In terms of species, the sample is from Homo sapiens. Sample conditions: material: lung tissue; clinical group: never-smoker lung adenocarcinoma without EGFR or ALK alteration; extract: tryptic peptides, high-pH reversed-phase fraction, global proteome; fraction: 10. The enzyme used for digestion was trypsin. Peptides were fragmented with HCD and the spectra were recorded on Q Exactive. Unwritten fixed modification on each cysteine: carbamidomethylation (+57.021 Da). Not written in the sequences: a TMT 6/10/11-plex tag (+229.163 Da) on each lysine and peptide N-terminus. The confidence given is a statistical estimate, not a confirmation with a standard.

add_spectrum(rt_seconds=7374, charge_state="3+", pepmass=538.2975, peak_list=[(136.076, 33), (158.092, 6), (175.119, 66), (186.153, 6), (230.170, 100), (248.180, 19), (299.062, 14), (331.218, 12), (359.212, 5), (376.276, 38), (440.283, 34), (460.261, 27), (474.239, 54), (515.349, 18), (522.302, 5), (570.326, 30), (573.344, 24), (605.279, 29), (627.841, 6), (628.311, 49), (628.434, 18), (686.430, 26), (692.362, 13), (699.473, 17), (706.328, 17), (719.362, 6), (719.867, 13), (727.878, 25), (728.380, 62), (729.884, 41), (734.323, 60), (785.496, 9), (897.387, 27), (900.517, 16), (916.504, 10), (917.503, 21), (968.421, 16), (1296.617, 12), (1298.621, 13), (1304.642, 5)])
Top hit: EDMEYALRK
Estimated confidence: 99%
Formula: C65[13C]8H119N15[15N]2O21S
Monoisotopic mass: 1611.8696 Da
Explained intensity: 51%
Bond coverage: 7 of 8
Protein: Serine/arginine-rich splicing factor 9 (SRSF9, Q13242)
Protein positions: 156-164
Organism: Homo sapiens
Measured neutral mass: 1611.871 Da
Marked peaks:
y1	376.276
y5 2+	440.283
y7 2+	570.326
y8 2+	627.841
b1	359.212
b2	474.239
b3	605.279
b4	734.323
b5	897.387
b6	968.421
y2-NH3	515.349
y3-NH3	628.434
y4-NH3	699.473
a1	331.218
a4	706.328
immonium Y	136.076
cleaved tag	230.170